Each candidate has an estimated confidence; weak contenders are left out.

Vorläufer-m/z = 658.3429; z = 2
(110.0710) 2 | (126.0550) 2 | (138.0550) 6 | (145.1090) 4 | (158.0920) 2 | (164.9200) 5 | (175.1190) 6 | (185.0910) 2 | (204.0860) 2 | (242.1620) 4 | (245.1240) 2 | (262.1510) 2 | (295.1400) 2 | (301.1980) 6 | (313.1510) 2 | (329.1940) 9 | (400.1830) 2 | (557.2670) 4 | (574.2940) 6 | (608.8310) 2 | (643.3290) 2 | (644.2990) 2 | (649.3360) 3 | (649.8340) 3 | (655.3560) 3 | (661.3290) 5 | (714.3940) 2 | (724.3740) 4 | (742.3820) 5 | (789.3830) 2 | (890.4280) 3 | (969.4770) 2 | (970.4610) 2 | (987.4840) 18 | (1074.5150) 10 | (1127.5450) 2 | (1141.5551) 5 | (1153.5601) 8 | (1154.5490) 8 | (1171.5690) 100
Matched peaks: 175.1190 (y1 +R), 262.1510 (y2 +S), 574.2940 (y5 +PSQ), 661.3290 (y6 +S), 789.3830 (y7 +Q), 890.4280 (y8 +T), 987.4840 (y9 +P), 1074.5150 (y10 +S), 242.1620 (b1 +[+144.1021]-P), 329.1940 (b2 +S), 655.3560 (b5 +PTQ), 742.3820 (b6 +S), 1141.5551 (b10), 158.0920 (y1-NH3), 245.1240 (y2-NH3), 557.2670 (y5-NH3), 644.2990 (y6-NH3), 969.4770 (y9-H2O), 970.4610 (y9-NH3), 724.3740 (b6-H2O), 301.1980 (a2), 714.3940 (a6), 649.3360 (parent-H2O^2), 649.8340 (parent-NH3^2), 185.0910 (internal SP), 295.1400 (internal QSP-H2O), 313.1510 (internal QSP), 400.1830 (internal QSPS), 145.1090 (whole tag)
First choice: [+144.1021]-PSPTQSPSQSR
Match confidence: 0.99
Elemental formula: C51[13C]3H90N17[15N]O20
Backbone bonds with an ion: 8 of 10
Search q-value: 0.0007
Protein: Alpha-N-acetylgalactosaminide alpha-2,6-sialyltransferase 2 (St6galnac2, C0J8I2)
Position in protein: 10-20
Termini: one end was not made by the enzyme
Residues whose order the peaks leave open: P7-Q9

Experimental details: The sample comes from Mus musculus. Conditions of this sample: material: sperm; itraq mix: Cmtm4 knockout and wild type. Peptides were produced with trypsin as the protease. MS/MS acquired on Q Exactive.